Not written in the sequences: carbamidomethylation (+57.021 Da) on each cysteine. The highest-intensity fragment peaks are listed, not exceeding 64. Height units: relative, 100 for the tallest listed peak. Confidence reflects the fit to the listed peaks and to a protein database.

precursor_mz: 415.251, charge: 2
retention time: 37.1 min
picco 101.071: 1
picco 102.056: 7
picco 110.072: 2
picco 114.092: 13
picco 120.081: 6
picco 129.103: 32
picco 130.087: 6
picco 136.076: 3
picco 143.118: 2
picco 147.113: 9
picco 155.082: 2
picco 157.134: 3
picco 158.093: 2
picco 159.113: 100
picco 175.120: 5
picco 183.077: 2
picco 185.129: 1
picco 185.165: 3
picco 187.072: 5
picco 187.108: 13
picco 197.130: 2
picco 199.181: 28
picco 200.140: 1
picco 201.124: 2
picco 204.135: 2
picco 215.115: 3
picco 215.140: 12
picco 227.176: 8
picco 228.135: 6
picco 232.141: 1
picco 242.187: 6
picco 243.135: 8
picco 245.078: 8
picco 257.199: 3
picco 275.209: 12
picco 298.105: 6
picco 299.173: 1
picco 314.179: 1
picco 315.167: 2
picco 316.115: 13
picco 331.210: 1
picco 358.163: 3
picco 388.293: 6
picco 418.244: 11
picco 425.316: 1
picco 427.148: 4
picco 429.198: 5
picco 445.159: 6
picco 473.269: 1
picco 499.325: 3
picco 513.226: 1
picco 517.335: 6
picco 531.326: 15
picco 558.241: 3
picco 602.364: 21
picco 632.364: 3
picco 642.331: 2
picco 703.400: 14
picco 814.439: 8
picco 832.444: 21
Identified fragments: 175.120 = y1 +R, 232.141 = y2 +G, 331.210 = y3 +V, 418.244 = y4 +S, 531.326 = y5 +L, 602.364 = y6 +A, 228.135 = b3 +GGI, 299.173 = b4 +A, 158.093 = y1-NH3, 215.115 = y2-NH3, 200.140 = a3
Top candidate: GGIALSVGR (90%)
Cleavages seen: 6 of 8 | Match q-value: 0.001 | Protein match: Signal recognition particle-docking protein FtsY (HMPREF9195_01716, A0AA87NNT8) | Residues: 250-258 | Measured neutral mass: 828.487 Da | Residues whose order the peaks leave open: G1-I3
Apparently also in the isolation window: SVILEADELKK (3+, m/z 415.58): 147.113 = y1, 187.108 = b2, 275.209 = y2, 388.293 = y3, 517.335 = y4, 632.364 = y5, 703.400 = y6, 832.444 = y7

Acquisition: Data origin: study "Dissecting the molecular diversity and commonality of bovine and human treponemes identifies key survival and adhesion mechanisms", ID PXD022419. Experimental condition: organism: Treponema sp. T19; material: cell pellet. Protein digestion was performed with trypsin. Mass spectrometer: Q Exactive.